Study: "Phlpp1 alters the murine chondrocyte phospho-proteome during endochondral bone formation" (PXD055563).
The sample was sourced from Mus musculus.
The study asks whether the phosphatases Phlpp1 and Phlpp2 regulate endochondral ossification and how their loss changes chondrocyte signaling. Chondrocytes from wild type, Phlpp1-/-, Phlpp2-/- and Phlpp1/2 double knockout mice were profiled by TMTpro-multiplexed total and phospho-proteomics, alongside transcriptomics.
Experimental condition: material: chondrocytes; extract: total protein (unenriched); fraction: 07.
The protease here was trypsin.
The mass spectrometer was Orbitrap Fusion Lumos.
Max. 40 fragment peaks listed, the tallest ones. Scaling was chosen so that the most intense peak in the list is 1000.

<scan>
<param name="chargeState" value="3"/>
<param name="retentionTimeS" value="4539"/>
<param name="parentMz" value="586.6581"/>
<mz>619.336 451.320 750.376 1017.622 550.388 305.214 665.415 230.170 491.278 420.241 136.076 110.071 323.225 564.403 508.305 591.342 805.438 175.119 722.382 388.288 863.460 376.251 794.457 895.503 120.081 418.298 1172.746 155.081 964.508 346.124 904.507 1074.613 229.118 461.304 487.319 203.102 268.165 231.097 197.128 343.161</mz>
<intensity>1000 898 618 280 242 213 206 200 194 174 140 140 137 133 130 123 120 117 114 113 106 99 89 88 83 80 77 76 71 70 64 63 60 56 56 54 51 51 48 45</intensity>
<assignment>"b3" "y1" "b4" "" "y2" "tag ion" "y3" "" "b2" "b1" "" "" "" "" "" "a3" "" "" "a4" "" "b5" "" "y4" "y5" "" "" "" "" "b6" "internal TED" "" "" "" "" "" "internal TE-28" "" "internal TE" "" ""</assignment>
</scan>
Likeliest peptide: (+304.21)-DAQMLTEDVK(+304.21) (99%)
Molecular formula: C63[13C]14H130N14[15N]4O25S; Matched intensity: 65%; Cleavages seen: 9 of 9; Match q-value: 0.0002; Protein: Transcription elongation factor SPT6 (Supt6h, Q62383); Species: Mus musculus; Order taken from the database: none